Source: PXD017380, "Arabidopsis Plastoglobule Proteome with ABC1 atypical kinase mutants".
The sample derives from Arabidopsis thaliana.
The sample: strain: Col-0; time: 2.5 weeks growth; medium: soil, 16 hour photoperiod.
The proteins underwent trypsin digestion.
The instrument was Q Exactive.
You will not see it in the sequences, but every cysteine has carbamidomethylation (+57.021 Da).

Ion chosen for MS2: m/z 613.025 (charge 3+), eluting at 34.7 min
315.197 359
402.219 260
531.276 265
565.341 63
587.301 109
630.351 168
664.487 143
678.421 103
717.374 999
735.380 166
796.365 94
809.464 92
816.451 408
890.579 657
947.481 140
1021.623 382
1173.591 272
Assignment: IVLKPLPEMVSVESPAK 90%
Molecular formula: C84H145N19O24S
Theoretical neutral mass: 1836.0431 Da
Matched intensity: 76%
Bonds covered: 6 of 16
Neutral mass: 1836.053 Da
Order taken from the database: I1-L6, P7-E8, E13-K17
Explained peaks: y5 at 531.276, y11 2+ at 587.301, y6 at 630.351, b6 at 664.487, y7 at 717.374, y8 at 816.451, b8 at 890.579, y9 at 947.481, b9 at 1021.623, y11 at 1173.591